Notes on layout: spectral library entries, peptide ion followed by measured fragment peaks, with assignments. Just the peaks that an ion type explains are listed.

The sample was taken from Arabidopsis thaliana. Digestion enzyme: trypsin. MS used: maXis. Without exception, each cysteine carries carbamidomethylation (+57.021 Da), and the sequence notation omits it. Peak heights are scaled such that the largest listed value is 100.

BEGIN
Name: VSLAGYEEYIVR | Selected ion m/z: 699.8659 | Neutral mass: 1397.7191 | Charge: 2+
# mz	Relative intensity	ion
300.193	16	b3
329.182	17	int SLAG
350.134	7	int GYE
550.332	11	y4
661.357	9	y5-H2O
679.375	19	y5
808.420	50	y6
971.484	28	y7
1028.502	100	y8
1099.541	73	y9
END
Certainty: 99%

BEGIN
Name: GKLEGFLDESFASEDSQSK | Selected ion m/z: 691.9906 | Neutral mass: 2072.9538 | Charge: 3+
# mz	Relative intensity	ion
234.147	10	y2
300.156	8	int LEG
428.249	7	b4
449.232	11	y4
490.721	7	y9-H2O++
543.238	6	y10++
564.263	35	y5
632.336	13	b6
745.420	8	b7
762.324	17	y7-H2O
780.337	100	y7
804.371	8	b15-H2O++
833.363	14	y8-H2O
851.376	93	y8
860.447	14	b8
989.490	13	b9
998.436	16	y9
1058.511	27	b10-H2O
1076.525	31	b10
END
Certainty: 99%

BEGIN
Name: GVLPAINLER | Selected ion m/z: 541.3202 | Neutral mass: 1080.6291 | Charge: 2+
# mz	Relative intensity	ion
282.179	6	int LPA
286.150	9	y2-H2O
304.157	6	y2
341.218	7	int INL
357.177	8	int NLE
396.221	8	int PAIN
406.737	11	y7++
509.308	9	int PAINL
514.260	11	y4-NH3
531.290	29	y4
644.370	47	y5
715.406	56	y6
795.430	4	y7-NH3
812.459	100	y7
925.553	6	y8
END
Certainty: 99%